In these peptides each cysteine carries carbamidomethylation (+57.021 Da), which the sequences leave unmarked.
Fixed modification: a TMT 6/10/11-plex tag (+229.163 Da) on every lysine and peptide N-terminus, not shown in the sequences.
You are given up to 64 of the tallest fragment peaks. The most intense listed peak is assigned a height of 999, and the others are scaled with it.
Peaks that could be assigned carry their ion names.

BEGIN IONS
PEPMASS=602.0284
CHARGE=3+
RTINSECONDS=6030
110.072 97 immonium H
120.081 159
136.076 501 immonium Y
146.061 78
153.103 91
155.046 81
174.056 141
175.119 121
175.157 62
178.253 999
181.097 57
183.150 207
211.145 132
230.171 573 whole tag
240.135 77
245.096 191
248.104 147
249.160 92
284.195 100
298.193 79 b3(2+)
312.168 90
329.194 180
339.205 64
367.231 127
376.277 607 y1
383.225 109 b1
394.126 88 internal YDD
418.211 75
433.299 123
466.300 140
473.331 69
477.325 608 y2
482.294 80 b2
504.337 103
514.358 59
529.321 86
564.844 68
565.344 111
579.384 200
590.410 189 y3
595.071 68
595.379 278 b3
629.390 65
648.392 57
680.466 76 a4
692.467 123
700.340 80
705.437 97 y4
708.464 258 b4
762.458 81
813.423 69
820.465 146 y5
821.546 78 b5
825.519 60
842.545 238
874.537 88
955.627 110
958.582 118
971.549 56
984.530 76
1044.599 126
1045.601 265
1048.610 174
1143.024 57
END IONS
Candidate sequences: {"H(ox)VLIIYDDLTK": "moderate"}
Measured neutral mass: 1803.063 Da

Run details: The sample was prepared from Desulfitobacterium hafniense DCB-2. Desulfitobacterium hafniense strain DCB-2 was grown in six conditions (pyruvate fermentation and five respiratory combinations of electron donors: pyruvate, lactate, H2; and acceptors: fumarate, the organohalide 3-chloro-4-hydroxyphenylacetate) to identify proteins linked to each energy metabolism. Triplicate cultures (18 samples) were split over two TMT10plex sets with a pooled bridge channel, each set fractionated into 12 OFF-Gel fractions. The sample: strain: DCB-2; material: cells; extract: OFF-Gel peptide fraction; fraction: 03. The protein sample was treated with trypsin for digestion. The instrument was Orbitrap Fusion Lumos, and the fragmentation method was HCD.